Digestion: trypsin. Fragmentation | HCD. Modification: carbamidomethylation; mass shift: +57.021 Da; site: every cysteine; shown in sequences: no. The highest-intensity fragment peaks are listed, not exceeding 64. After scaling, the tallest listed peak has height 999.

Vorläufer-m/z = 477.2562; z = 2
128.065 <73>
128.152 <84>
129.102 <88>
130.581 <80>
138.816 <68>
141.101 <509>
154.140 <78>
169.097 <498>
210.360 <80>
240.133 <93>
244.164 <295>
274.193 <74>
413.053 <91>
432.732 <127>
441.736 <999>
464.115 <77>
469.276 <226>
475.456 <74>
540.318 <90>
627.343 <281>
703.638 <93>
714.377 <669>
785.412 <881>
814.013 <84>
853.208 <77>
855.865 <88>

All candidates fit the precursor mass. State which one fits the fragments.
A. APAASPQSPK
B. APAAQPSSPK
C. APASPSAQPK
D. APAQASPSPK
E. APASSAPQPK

E = APASSAPQPK. Counting the matched b and y ions gives 6 for A, 6 for B, 7 for C, 6 for D and 9 for E.

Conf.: high, 99%
Fragment ions: 441.736 -> y9++, 785.412 -> y8, 714.377 -> y7, 141.101 -> a2, 169.097 -> b2, 244.164 -> y2, 627.343 -> y6, 469.276 -> y4, 432.732 -> y9-H2O++, 240.133 -> b3, 540.318 -> y5, 129.102 -> y1-H2O